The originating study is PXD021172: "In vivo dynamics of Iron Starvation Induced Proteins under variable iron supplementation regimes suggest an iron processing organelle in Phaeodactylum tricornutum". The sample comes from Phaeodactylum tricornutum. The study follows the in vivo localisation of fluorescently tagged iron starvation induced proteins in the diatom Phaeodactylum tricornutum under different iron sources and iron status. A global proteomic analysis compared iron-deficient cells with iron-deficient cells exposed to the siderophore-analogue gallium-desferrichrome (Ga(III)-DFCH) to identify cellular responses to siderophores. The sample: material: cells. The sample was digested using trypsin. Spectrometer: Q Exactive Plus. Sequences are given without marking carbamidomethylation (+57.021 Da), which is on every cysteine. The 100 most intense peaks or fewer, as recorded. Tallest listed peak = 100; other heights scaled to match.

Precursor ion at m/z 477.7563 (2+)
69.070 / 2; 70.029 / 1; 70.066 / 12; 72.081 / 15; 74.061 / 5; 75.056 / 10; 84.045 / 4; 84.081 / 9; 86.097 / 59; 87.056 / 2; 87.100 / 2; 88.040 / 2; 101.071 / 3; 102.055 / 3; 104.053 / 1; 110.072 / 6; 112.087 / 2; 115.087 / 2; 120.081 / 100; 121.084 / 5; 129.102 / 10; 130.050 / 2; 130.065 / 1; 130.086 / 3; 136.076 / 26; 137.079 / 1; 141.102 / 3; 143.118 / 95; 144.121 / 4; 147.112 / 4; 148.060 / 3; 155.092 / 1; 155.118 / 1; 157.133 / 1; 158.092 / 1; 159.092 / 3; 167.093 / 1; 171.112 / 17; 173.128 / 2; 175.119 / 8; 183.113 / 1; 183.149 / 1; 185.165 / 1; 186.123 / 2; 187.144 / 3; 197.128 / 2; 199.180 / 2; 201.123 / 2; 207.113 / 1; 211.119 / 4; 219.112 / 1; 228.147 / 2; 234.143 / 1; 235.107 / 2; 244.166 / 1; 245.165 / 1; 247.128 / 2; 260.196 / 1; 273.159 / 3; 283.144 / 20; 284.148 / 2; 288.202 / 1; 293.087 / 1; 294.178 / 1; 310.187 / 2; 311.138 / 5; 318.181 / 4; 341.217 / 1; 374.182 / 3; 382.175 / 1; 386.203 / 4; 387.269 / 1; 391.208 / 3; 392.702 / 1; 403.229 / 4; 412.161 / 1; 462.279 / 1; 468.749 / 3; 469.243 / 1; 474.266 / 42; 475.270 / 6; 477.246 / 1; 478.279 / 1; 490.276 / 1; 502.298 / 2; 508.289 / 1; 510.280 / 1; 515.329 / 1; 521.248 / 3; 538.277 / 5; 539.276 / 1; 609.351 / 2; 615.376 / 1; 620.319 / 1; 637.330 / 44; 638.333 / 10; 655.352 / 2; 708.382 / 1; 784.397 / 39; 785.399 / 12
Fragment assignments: 120.081 -> immonium F, 143.118 -> a2, 86.097 -> immonium L/I, 637.330 -> y5, 474.266 -> y4, 784.397 -> y6, 136.076 -> immonium Y, 283.144 -> int(FY-CO), 171.112 -> b2, 72.081 -> immonium V, 785.399 -> y6 13C, 638.333 -> y5 13C, 475.270 -> y4 13C, 121.084 -> immonium F 13C, 538.277 -> int(FYAR), 311.138 -> int(FY), 403.229 -> y3, 84.045 -> immonium E-H2O, 386.203 -> y3-NH3, 144.121 -> a2 13C, 318.181 -> b3, 148.060 -> y1, 391.208 -> int(YAR), 102.055 -> immonium E, 468.749 -> precursor-H2O^2+, 247.128 -> y2, 87.100 -> immonium L/I 13C, 112.087 -> immonium R-NH3, 284.148 -> int(FY-CO) 13C, 235.107 -> int(YA), 228.147 -> int(AR), 130.050 -> y1-H2O, 469.243 -> precursor-NH3^2+, 137.079 -> immonium Y 13C, 207.113 -> int(YA-CO), 490.276 -> int(YARV), 382.175 -> int(FYA), 392.702 -> y6^2+, 539.276 -> int(FYAR) 13C, 708.382 -> b6
Candidates:
  GIFYARVE - high
Mods: none; Error: +1.0 ppm; Matched intensity: 79%; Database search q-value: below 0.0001; Precursor neutral mass: 953.498 Da; Order not shown by the fragments: G1-I2